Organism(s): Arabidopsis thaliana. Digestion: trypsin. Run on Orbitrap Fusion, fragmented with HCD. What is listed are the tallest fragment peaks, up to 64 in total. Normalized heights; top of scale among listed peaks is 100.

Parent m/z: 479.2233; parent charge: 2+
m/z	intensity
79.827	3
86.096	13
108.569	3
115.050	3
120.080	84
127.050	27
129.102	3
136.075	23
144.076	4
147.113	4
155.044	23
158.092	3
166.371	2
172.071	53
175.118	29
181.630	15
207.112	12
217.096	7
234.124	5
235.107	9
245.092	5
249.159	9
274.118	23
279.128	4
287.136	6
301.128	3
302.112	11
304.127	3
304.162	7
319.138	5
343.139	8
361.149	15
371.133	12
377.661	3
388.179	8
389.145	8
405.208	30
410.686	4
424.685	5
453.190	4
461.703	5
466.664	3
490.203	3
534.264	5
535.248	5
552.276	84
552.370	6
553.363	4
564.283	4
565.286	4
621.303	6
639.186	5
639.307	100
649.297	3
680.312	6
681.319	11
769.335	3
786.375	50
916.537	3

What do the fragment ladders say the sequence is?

The 2+ precursor ion, m/z 479.2233, has neutral mass 956.432 Da.

y fragments, read from the C-terminus, starting with one water and one proton (19.018):
y1 175.118: +156.100 = R
y2 304.162: +129.044 = E
y3 405.208: +101.046 = T
y4 552.276: +147.068 = F
y5 639.307: +87.031 = S
y6 786.375: +147.068 = F
What remains between the final y ion and the whole peptide (MH+)? 171.06 = possibly G + N (order not shown)

b ladder, starting at 1.007 for a proton, read from the N-terminus:
b2 172.071: +171.064 = possibly G + N (order not shown)
b3 319.138: +147.067 = F

So far the sequence reads [171.064 Da]FSFTER, with masses in place of the unread parts.

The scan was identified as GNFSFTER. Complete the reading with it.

171.064 Da is GN, whose residues add up to 171.064.
The peptide's calculated mass is 956.435 Da.

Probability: 99%
Ion assignments: 120.080 is imm F; 144.076 is a2; 155.044 is b2-NH3; 158.092 is y1-NH3; 172.071 is b2; 175.118 is y1; 207.112 is internal FS-CO; 217.096 is internal FS-H2O; 235.107 is internal FS; 287.136 is y2-NH3; 301.128 is b3-H2O; 302.112 is b3-NH3; 304.162 is y2; 319.138 is b3; 388.179 is y3-NH3; 389.145 is b4-NH3; 405.208 is y3; 534.264 is y4-H2O; 535.248 is y4-NH3; 552.276 is y4; 621.303 is y5-H2O; 639.307 is y5; 786.375 is y6